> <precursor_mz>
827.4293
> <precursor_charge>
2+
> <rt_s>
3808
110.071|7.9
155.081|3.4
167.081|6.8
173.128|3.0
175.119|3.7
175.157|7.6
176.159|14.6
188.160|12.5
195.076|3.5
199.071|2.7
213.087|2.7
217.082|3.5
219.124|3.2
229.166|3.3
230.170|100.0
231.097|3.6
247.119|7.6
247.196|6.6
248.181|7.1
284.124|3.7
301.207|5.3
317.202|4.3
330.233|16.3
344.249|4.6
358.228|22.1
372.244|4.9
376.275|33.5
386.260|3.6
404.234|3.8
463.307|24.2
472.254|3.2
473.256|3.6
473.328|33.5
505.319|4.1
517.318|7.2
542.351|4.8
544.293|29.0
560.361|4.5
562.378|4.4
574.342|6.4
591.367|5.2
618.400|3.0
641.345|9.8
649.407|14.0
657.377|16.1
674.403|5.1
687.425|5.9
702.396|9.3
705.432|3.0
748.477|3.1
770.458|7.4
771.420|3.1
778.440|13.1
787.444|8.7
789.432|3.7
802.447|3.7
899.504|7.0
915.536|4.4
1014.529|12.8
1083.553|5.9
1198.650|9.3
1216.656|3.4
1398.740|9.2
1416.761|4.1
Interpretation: (tmt)-QPADLDS(ph)LEK(tmt) (99%)
Modifications: a TMT 6/10/11-plex tag on the N-terminus, phosphorylation on S7 and a TMT 6/10/11-plex tag on K10
Elemental formula: C63[13C]8H119N14[15N]2O26P
Source protein: Microtubule-actin cross-linking factor 1, isoforms 6/7 (MACF1, O94854)
Residues the ladder does not order: P2-D4, L5-S7
Assigned peaks: 230.170 tag ion, 376.275 y1, 358.228 b1, 330.233 a1, 778.440 parent-H3PO4(2+), 641.345 b4, 1198.650 y9-H3PO4, 687.425 y4-H3PO4, 915.536 y6-H3PO4, 505.319 y2, 284.124 int. PAD, 802.447 y5-H3PO4, 618.400 y3

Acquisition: organism=Homo sapiens. Experimental condition: strain: KKU-100; material: biliary tract cancer cells; extract: IMAC phosphopeptide enrichment. The protease used was trypsin. Measured on Q Exactive.